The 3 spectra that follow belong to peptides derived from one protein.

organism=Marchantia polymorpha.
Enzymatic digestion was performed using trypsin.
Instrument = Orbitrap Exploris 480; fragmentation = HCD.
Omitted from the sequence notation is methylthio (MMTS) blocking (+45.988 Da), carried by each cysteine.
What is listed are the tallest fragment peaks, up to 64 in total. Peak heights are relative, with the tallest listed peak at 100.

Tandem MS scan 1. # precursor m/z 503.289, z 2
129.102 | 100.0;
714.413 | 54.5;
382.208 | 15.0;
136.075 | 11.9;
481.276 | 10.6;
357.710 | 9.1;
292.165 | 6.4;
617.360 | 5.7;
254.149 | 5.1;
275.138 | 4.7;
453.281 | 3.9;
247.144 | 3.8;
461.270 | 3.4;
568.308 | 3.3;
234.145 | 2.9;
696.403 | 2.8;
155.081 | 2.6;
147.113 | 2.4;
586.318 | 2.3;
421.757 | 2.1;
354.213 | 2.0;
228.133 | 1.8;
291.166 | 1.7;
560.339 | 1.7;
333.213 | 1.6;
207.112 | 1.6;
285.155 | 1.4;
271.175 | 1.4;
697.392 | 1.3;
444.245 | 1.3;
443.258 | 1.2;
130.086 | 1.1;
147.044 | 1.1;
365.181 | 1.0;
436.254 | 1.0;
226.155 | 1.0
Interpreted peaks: 129.102: y1-H2O, 130.086: y1-NH3, 136.075: immonium Y, 147.113: y1, 155.081: int PG, 226.155: int KP, 228.133: int VQ, 234.145: y2, 254.149: int PGV, 275.138: b2-NH3, 285.155: int GVQ, 292.165: b2, 333.213: y3, 357.710: y7^2, 382.208: int PGVQ, 421.757: y8^2, 443.258: y4-H2O, 444.245: y4-NH3, 461.270: y4, 481.276: int PGVQV, 560.339: y5, 568.308: int PGVQVS, 617.360: y6, 696.403: y7-H2O, 697.392: y7-NH3, 714.413: y7
ID: YKPGVQVSK
Confidence in the match: 99%
Other candidates: none found

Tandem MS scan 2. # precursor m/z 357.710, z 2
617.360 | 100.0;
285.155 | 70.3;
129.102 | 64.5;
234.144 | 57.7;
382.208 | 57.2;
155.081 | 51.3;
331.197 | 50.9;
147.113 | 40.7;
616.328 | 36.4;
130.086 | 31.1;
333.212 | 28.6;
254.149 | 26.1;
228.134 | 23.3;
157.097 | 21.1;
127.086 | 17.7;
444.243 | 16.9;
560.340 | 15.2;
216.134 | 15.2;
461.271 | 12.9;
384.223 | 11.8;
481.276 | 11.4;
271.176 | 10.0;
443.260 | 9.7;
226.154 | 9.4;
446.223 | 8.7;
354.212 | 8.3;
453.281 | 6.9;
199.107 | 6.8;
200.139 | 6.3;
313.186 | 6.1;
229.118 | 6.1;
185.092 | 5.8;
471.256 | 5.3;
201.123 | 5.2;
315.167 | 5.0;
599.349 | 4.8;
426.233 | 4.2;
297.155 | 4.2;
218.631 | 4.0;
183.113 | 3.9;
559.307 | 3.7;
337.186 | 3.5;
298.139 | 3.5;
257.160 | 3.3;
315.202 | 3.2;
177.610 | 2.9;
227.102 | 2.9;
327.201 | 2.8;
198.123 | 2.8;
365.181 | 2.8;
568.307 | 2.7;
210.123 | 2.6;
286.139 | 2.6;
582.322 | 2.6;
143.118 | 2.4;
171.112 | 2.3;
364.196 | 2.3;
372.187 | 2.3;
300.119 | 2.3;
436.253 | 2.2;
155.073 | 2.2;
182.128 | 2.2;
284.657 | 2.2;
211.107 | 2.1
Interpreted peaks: 127.086: a2, 129.102: y1-H2O, 130.086: y1-NH3, 147.113: y1, 155.081: b2, 157.097: int GV, 200.139: int VQ-CO, 216.134: y2-H2O, 226.154: a3, 228.134: int VQ, 234.144: y2, 254.149: b3, 285.155: int GVQ, 297.155: int QVS-H2O, 315.167: int QVS, 315.202: y3-H2O, 327.201: int VQV, 333.212: y3, 354.212: a4, 364.196: b4-H2O, 365.181: b4-NH3, 382.208: b4, 384.223: int GVQV, 443.260: y4-H2O, 444.243: y4-NH3, 453.281: a5, 461.271: y4, 481.276: b5, 560.340: y5, 568.307: b6, 599.349: y6-H2O, 617.360: y6
ID: PGVQVSK
Confidence in the match: 99%
Other candidates: none found

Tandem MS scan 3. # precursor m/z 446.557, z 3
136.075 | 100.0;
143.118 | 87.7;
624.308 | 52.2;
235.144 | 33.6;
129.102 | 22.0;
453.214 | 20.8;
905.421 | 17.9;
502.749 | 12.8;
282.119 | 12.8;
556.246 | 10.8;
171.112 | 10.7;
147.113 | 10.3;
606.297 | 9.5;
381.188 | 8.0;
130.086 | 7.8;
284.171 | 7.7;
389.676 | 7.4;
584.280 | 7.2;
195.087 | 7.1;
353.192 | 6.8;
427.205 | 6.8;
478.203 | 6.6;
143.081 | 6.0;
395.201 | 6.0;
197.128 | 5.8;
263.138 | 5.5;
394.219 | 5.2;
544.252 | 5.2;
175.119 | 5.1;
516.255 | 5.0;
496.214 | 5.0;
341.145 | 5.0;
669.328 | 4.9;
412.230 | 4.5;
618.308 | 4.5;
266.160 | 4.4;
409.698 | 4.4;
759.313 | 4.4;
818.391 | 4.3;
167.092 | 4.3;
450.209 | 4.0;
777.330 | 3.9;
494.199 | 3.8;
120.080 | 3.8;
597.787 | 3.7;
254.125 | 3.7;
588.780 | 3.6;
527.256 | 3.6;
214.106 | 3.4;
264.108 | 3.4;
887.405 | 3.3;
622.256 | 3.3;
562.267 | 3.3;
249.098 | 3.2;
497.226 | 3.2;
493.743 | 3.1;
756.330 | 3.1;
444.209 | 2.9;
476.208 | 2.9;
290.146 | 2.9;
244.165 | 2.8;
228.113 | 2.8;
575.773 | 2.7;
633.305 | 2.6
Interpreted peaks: 129.102: y1-H2O, 130.086: y1-NH3, 136.075: immonium Y, 143.118: a2, 147.113: y1, 167.092: int GH-CO, 171.112: b2, 195.087: int GH, 235.144: int YV-CO, 263.138: int YV, 264.108: int SGH-H2O, 266.160: y2-H2O, 282.119: int SGH, 284.171: y2, 341.145: int PDQ, 381.188: y6^2, 394.219: y3-H2O, 395.201: y3-NH3, 409.698: y7^2, 412.230: y3, 444.209: y8-H2O^2, 453.214: y8^2, 478.203: int HPDQ, 493.743: y9-H2O^2, 502.749: y9^2, 527.256: y4, 584.280: y10^2, 606.297: y5-H2O, 624.308: y5, 669.328: p^2, 818.391: y7, 887.405: y8-H2O, 905.421: y8
ID: GLYVSGHPDQHK
Confidence in the match: 99%
Other candidates: none found

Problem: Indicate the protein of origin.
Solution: Uncharacterized protein (AXG93_3052s1140, A0A176WJ33).

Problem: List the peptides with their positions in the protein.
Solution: GLYVSGHPDQHK (99-110), YKPGVQVSK (201-209), PGVQVSK (203-209).

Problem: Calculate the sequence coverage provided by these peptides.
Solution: Sequence coverage is 5% (21 of 432 residues).